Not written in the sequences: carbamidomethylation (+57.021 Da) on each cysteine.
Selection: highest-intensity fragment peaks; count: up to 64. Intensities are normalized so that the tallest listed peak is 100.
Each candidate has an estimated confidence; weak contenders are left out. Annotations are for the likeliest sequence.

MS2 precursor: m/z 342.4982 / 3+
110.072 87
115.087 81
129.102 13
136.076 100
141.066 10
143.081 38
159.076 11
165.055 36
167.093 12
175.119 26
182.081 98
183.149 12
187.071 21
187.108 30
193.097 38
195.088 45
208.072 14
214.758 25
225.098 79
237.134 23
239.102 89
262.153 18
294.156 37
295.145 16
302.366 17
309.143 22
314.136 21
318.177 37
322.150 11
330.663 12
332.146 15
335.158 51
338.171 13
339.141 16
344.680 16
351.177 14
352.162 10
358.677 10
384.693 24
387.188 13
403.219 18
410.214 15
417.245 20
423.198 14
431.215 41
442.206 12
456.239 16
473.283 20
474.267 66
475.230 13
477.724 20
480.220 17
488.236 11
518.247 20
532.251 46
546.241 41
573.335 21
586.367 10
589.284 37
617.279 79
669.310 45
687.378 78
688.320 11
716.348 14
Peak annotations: imm H = 110.072, a2 = 115.087, imm Y = 136.076, b2 = 143.081, y1 = 182.081, y2 = 239.102, internal-VHG = 294.156, internal-HGH = 332.146, y6 2+ = 335.158, y3 = 338.171, internal-GHVG = 351.177, internal-DVH = 352.162, y7 2+ = 384.693, internal-ADVH = 423.198, internal-VHGH = 431.215, y8 2+ = 442.206, y4 = 475.230, y9 2+ = 477.724, y5 = 532.251, y6 = 669.310, b7 = 688.320
Putative IDs: {"AADVHGHVGY": "almost certain"}
Modified residues: none; Theoretical neutral mass: 1024.4726 Da; Precursor mass error: +0.1 ppm; Protein: UPF0422 protein lpg2959 (lpg2959, Q5ZRC3); Position in protein: 390-399; Organism: Legionella pneumophila; Precursor neutral mass: 1024.473 Da; Peptide ends: one end was not made by the enzyme; Order not fixed by the main ion series: none

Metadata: In terms of species, the sample is from Legionella pneumophila. For digestion, trypsin was used. Setup: Q Exactive, HCD.